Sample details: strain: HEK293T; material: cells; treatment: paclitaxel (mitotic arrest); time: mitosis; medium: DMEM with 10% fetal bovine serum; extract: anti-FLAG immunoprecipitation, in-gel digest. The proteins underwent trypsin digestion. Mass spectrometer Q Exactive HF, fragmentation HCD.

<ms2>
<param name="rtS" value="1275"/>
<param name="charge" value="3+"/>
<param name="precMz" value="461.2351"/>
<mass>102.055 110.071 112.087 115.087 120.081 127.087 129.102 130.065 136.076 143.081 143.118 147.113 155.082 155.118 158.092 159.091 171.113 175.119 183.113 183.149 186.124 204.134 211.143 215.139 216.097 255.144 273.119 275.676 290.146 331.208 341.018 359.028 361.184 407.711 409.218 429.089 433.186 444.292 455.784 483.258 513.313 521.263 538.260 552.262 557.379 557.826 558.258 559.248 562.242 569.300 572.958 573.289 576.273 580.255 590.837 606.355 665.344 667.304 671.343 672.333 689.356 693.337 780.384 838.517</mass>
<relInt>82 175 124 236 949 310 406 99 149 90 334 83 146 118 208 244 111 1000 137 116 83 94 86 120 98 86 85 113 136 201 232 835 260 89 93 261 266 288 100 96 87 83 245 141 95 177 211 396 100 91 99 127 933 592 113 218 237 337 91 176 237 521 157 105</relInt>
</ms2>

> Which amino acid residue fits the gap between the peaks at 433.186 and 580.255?
The step is 147.069; phenylalanine (F) has residue mass 147.068 and matches it.

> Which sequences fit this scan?
KGSC[Carbamidomethyl]FLINTADR
Probability: 99%
Alternatives: nothing close

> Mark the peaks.
112.087 = immonium R-17; 120.081 = immonium F; 158.092 = y1-17; 175.119 = y1; 186.124 = b2; 216.097 = internal-NT; 255.144 = b3-18; 273.119 = y2-17; 290.146 = y2; 361.184 = y3; 433.186 = b4; 552.262 = a5; 558.258 = y5-18; 559.248 = y5-17; 562.242 = b5-18; 576.273 = y5; 580.255 = b5; 665.344 = a6; 671.343 = y6-18; 672.333 = y6-17; 689.356 = y6; 693.337 = b6

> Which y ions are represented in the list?
y1, y2, y3, y5 and y6.

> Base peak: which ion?
mz=175.119; ion=y1; description=the last residue (R), charge 1+

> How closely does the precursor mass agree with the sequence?
Theory gives m/z 461.2346; the error is then +1.1 ppm.

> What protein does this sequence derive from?
Retinoblastoma-binding protein 5 (RBBP5, Q15291), residues 209 to 220.